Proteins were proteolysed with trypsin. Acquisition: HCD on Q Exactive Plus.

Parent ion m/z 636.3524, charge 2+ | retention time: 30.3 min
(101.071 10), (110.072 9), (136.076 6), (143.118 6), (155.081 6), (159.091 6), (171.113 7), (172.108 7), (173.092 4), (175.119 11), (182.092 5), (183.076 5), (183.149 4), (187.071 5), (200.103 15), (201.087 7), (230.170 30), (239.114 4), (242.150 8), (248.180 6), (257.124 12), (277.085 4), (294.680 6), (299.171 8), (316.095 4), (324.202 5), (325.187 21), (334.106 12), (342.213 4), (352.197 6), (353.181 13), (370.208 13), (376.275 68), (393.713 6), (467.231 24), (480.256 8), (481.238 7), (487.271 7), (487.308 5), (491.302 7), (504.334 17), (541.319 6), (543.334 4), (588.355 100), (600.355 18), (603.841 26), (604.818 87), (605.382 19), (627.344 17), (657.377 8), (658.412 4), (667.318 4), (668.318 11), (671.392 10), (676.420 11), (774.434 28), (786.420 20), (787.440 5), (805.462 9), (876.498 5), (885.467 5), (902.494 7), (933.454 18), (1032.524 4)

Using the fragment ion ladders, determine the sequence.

The precursor ion (m/z 636.3524, charge 2+) has a neutral mass of 1270.690 Da.

The y ladder begins at 19.018 (water plus a proton) and is read from the C-terminus:
y1 376.275: +357.257 = K(+229.16)
y2 491.302: +115.027 = D
y3 588.355: +97.053 = P
y4 774.434: +186.079 = W
y5 902.494: +128.060 = Q
Step from the final y ion to the whole peptide (MH+): 369.20 = a gap (residues unknown)

Starting from a proton (1.007), the b series reads from the N-terminus:
b2 200.103: +199.096 = a gap, perhaps A + Q
b3 257.124: +57.021 = G
b4 370.208: +113.084 = L/I

So far the sequence reads [199.096]GLQWPDK[+229.1629], with masses in place of the unread parts. L stands for leucine or isoleucine, which have the same mass.

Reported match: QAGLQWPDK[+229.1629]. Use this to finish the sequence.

The gap of 199.096 is QA, calculated 199.096.
Its calculated mass is 1270.687 Da, and the precursor gives 1270.690.

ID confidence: 0.99
Fragment annotation:
* 101.071 = a1
* 143.118 = internal-GL-CO
* 159.091 = Imm-W
* 171.113 = internal-GL
* 172.108 = a2
* 182.092 = b2-H2O
* 183.076 = b2-NH3
* 200.103 = b2
* 230.170 = tag ion
* 239.114 = b3-H2O
* 242.150 = internal-LQ
* 257.124 = b3
* 299.171 = internal-GLQ
* 342.213 = a4
* 352.197 = b4-H2O
* 353.181 = b4-NH3
* 370.208 = b4
* 376.275 = y1
* 480.256 = b5-H2O
* 481.238 = b5-NH3
* 491.302 = y2
* 588.355 = y3
* 627.344 = parent-H2O^2+
* 667.318 = b6-NH3
* 774.434 = y4
* 885.467 = y5-NH3
* 902.494 = y5